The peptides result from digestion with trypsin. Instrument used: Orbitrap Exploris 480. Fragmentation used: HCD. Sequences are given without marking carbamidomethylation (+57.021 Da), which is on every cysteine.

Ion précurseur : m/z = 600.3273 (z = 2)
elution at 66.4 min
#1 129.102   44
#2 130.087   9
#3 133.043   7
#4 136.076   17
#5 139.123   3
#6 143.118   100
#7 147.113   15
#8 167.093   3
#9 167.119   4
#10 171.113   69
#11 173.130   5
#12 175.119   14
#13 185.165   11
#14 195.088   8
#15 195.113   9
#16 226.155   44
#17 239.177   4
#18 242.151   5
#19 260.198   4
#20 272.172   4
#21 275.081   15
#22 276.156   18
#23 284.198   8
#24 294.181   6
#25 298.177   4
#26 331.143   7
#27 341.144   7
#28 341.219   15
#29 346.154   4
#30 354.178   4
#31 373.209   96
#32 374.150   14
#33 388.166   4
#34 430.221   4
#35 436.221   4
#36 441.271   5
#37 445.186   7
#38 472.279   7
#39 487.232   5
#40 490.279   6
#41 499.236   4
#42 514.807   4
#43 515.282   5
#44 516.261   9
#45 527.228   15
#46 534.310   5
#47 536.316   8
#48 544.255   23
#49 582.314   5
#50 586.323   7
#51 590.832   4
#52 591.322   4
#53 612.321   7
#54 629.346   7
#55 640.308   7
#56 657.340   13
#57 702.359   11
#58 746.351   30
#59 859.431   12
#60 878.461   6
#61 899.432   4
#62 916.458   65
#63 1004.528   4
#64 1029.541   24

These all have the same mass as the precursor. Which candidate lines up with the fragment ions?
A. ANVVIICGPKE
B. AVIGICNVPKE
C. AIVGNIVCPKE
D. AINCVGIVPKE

Candidate B, AVIGICNVPKE. Matches among the b and y ions: 2 for A, 12 for B, 7 for C and 3 for D.

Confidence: near certain, 99%
Assignments:
133.043 imm(C(cam))
143.118 a2
171.113 b2
226.155 int. PK
275.081 int. CN
276.156 y2
284.198 b3
331.143 int. GIC
341.219 b4
373.209 y3
374.150 int. CNV
388.166 int. ICN
430.221 y7++
445.186 int. GICN
472.279 y4
487.232 int. ICNV
586.323 y5
591.322 prec-H2O++
746.351 y6
859.431 y7
899.432 y8-NH3
916.458 y8
1029.541 y9